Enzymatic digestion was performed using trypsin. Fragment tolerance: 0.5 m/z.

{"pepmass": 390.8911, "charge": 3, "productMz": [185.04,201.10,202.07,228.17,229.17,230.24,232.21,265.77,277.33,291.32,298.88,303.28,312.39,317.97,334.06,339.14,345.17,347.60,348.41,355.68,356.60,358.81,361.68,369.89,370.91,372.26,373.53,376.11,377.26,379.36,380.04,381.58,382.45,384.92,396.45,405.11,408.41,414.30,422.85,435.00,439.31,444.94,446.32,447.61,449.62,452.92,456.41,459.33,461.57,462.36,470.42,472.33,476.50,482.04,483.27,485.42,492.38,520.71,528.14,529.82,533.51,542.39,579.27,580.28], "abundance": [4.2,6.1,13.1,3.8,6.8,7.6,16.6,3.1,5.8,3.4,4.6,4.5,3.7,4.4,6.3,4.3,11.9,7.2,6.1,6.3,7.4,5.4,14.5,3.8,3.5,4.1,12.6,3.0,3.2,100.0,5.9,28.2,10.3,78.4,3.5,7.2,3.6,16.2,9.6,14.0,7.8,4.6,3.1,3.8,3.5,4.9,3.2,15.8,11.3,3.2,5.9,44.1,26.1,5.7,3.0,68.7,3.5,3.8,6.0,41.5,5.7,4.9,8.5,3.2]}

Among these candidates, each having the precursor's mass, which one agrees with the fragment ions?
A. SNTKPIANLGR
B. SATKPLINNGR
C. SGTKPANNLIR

Select A (SNTKPIANLGR). Looking at matched b and y ions, we get 15 for A, 7 for B and 2 for C.

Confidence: 0.99
Identified fragments: 232.21 [y2]; 345.17 [y3]; 459.33 [y4]; 435.00 [y8^2]; 485.42 [y9^2]; 202.07 [b2]; 476.50 [y9-H2O^2]; 384.92 [p-H2O^3]